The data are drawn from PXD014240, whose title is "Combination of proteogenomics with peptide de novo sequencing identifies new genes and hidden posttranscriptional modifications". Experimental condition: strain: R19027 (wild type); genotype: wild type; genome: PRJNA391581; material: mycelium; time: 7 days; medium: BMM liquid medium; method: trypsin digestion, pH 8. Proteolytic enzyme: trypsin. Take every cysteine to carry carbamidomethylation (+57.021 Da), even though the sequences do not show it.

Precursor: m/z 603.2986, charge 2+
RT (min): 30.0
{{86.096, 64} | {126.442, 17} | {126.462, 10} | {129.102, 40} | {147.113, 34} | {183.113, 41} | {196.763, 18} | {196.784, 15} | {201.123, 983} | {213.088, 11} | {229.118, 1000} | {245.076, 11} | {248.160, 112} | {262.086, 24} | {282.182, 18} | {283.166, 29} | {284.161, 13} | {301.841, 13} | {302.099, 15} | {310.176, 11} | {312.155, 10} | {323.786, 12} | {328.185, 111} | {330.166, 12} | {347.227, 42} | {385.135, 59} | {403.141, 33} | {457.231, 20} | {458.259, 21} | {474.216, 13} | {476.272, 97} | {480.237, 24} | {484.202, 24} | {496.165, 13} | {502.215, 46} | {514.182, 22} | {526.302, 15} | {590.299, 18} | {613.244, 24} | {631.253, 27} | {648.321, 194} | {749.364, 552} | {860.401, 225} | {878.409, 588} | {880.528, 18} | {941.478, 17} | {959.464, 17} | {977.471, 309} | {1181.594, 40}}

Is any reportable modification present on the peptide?
The answer is no.

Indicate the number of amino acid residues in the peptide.
A total of 11 residues.

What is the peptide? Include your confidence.
DLVETGDEVTK
Certainty: 99%

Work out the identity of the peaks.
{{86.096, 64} imm L/I | {126.442, 17} n/a | {126.462, 10} n/a | {129.102, 40} y1-H2O+ | {147.113, 34} y1+ | {183.113, 41} n/a | {196.763, 18} n/a | {196.784, 15} n/a | {201.123, 983} a2+ | {213.088, 11} n/a | {229.118, 1000} b2+ | {245.076, 11} internal DE | {248.160, 112} y2+ | {262.086, 24} n/a | {282.182, 18} n/a | {283.166, 29} n/a | {284.161, 13} n/a | {301.841, 13} n/a | {302.099, 15} internal GDE | {310.176, 11} b3-H2O+ | {312.155, 10} internal VET-H2O | {323.786, 12} n/a | {328.185, 111} b3+ | {330.166, 12} internal VET | {347.227, 42} y3+ | {385.135, 59} n/a | {403.141, 33} n/a | {457.231, 20} b4+ | {458.259, 21} y4-H2O+ | {474.216, 13} n/a | {476.272, 97} y4+ | {480.237, 24} y9-H2O++ | {484.202, 24} n/a | {496.165, 13} n/a | {502.215, 46} n/a | {514.182, 22} n/a | {526.302, 15} n/a | {590.299, 18} n/a | {613.244, 24} n/a | {631.253, 27} n/a | {648.321, 194} y6+ | {749.364, 552} y7+ | {860.401, 225} y8-H2O+ | {878.409, 588} y8+ | {880.528, 18} n/a | {941.478, 17} n/a | {959.464, 17} y9-H2O+ | {977.471, 309} y9+ | {1181.594, 40} n/a}

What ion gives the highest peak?
It is b2+ at m/z 229.118: the first 2 residues (DL), charge 1+.

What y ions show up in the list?
y1, y2, y3, y4, y6, y7, y8 and y9.

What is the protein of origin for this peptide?
Homoserine dehydrogenase (SMACR_06351, A0A8S8ZYU5), residues 163 to 173.

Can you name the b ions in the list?
b2, b3 and b4.